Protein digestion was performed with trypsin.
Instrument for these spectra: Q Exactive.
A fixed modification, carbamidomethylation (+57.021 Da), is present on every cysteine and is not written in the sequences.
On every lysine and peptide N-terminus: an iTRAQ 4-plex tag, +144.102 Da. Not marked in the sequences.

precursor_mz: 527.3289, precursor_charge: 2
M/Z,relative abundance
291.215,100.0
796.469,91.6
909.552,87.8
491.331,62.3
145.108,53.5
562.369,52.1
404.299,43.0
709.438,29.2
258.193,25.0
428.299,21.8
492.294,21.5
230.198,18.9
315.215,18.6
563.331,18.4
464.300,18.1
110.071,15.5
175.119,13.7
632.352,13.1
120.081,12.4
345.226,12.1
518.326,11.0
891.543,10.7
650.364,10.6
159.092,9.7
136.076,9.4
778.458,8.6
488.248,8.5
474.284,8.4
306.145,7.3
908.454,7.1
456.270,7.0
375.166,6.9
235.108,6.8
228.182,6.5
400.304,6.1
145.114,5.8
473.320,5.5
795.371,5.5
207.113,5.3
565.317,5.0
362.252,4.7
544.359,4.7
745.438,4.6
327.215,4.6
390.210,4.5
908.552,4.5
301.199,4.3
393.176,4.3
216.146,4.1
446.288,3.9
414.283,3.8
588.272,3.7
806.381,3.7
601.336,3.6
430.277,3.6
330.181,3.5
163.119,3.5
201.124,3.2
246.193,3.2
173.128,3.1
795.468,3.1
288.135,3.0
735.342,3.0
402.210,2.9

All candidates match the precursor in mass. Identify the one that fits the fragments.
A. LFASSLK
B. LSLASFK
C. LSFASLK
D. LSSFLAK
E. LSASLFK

Candidate C, LSFASLK.

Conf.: 0.99
Peak assignments: y1 at 291.215, y2 at 404.299, y3 at 491.331, y4 at 562.369, y5 at 709.438, y6 at 796.469, b1 at 258.193, b2 at 345.226, b3 at 492.294, b4 at 563.331, b5 at 650.364, y3-H2O at 473.320, y4-H2O at 544.359, y6-H2O at 778.458, b2-H2O at 327.215, b3-H2O at 474.284, b5-H2O at 632.352, b6-H2O at 745.438, a1 at 230.198, a3 at 464.300, prec-H2O^2 at 518.326, int. SL-CO at 173.128, int. SL at 201.124, int. SF-CO at 207.113, int. SF at 235.108, int. SFA-H2O at 288.135, int. SFA at 306.145, int. SFAS at 393.176, imm. F at 120.081, cleaved tag at 145.108